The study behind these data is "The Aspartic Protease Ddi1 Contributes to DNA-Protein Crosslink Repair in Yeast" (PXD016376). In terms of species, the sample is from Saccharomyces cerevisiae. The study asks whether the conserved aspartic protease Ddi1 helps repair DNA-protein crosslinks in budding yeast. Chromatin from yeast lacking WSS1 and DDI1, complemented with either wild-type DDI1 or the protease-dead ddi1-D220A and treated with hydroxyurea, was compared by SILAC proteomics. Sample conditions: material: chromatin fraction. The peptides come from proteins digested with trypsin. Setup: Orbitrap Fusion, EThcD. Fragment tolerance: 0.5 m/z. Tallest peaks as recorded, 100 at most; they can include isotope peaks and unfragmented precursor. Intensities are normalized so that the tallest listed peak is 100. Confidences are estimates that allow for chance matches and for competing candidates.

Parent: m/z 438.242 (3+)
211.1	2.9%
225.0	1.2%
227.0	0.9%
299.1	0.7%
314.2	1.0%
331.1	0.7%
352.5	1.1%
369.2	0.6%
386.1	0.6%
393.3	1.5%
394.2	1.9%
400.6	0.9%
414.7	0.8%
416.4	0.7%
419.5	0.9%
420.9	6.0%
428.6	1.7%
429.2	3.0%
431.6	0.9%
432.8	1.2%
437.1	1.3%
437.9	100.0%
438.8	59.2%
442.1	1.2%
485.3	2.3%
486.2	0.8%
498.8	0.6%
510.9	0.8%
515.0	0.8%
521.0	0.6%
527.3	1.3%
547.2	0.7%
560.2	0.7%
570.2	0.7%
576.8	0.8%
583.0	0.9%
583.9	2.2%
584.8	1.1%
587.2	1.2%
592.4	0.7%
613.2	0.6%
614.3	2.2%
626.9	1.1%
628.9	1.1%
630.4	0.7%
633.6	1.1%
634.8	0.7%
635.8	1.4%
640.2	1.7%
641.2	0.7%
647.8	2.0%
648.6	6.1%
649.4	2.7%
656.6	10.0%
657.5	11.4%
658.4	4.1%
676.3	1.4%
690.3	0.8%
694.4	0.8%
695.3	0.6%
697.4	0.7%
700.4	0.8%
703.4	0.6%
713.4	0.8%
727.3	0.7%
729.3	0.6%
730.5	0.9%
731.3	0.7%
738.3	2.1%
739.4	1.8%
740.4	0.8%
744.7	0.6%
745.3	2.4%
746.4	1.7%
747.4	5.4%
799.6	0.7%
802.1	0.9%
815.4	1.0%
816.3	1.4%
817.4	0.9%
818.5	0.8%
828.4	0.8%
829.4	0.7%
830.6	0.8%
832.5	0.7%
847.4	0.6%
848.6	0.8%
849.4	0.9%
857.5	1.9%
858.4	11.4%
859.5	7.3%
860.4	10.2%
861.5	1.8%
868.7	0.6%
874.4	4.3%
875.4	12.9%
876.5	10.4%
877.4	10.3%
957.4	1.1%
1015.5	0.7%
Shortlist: {"SGHSEVITELLK": "probable, 90%"}
Modified residues: none
Elemental formula: C57H97N15O20
Monoisotopic mass: 1311.7034 Da
Matched intensity: 3%
Cleavages seen: 5 of 11
Taxon: Saccharomyces cerevisiae
Measured neutral mass: 1311.704 Da
Stretches of unproven order: S1-V6, T8-E9
Fragment assignments:
- 485.3: y_4-NH3
- 527.3: b_10++
- 583.9: b_11++
- 587.2: z_5
- 614.3: c_6
- 957.4: c_9